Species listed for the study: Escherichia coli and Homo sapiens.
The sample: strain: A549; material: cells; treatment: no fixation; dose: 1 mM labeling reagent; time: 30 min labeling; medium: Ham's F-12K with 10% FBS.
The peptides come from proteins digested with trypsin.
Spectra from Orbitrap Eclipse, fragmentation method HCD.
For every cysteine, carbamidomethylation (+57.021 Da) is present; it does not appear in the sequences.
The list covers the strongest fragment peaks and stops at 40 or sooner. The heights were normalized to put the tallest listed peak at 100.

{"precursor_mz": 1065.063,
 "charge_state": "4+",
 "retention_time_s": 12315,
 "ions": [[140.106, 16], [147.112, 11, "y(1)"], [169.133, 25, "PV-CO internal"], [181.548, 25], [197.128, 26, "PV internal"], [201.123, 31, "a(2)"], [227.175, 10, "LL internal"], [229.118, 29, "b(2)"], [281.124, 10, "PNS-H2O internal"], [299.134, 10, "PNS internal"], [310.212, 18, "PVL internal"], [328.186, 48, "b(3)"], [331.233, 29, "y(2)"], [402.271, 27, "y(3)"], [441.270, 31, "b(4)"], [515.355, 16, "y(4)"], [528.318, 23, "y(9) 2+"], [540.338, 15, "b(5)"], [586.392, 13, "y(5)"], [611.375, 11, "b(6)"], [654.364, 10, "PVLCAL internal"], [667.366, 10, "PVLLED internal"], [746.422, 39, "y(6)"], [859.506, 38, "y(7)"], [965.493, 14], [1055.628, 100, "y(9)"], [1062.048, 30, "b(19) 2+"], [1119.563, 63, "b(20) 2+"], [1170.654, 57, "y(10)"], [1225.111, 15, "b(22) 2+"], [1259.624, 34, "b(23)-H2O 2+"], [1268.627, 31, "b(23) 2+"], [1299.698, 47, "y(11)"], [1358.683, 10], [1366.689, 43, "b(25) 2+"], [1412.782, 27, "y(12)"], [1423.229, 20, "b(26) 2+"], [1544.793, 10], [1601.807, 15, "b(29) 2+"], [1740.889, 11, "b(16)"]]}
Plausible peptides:
- DIVLVAYSALGSHREEPWVDPNSPVLLEDPVLCALAK[Propionyl]K, probable
Mods: propionylation on K37; Chemical formula: C193H306N48O58S; Bonds covered: 22 of 37; Measured neutral mass: 4256.223 Da